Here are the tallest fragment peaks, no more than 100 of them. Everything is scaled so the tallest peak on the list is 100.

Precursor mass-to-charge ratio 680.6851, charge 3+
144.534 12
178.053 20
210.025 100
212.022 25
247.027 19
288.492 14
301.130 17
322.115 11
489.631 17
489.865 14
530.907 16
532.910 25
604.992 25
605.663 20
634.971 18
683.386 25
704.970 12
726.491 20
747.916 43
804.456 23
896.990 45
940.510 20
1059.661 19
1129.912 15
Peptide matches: no confident match
Precursor neutral mass: 2039.033 Da

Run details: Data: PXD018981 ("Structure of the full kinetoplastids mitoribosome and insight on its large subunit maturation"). The study's record names Leishmania tarentolae and Trypanosoma cruzi cruzi. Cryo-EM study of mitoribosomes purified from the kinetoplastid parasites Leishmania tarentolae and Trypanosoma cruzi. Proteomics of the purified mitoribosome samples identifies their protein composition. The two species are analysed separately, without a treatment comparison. Data were collected on Q Exactive.